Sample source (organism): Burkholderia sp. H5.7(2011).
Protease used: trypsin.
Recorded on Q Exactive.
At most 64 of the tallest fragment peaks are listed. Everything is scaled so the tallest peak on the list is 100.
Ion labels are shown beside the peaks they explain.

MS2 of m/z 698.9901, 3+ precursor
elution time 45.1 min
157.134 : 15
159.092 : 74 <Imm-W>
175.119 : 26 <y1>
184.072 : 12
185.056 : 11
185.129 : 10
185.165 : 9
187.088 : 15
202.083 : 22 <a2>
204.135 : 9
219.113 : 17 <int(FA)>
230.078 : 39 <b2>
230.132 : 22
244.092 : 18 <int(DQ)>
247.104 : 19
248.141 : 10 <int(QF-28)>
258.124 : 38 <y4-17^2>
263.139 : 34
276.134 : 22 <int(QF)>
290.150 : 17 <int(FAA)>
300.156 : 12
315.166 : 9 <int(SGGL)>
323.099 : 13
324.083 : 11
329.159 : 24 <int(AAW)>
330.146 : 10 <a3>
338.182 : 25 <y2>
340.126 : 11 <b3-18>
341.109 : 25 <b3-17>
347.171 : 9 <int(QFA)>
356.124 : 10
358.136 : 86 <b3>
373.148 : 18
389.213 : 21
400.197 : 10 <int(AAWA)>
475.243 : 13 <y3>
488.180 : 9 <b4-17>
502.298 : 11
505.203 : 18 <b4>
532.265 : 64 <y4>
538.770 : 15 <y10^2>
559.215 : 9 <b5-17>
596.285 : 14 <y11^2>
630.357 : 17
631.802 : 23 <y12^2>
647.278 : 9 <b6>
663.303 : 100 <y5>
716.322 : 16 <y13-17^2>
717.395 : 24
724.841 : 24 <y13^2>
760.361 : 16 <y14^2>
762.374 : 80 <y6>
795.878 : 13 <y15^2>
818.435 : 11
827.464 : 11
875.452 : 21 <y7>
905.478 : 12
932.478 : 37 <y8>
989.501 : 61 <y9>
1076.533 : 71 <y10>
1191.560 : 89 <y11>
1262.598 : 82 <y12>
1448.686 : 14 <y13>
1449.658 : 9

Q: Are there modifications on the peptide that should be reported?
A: No, none.

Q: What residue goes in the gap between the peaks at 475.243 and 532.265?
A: gap=57.022; residue=glycine (G); residue mass=57.021

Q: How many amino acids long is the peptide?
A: 19 residues.

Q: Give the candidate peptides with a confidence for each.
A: NDQFAAWADSGGLVMGHYR
P(correct): 0.99
Other contenders: nothing close

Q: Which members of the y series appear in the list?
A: y1, y2, y3, y4, y5, y6, y7, y8, y9, y10, y11, y12, y13, y14 and y15.

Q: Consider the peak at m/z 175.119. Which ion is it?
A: It is y1 at m/z 175.119: the last residue (R), charge 1+.

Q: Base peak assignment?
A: What appears at m/z 663.303 is y5, namely the last 5 residues (MGHYR), charge 1+.

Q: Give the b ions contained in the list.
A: b2, b3, b4 and b6.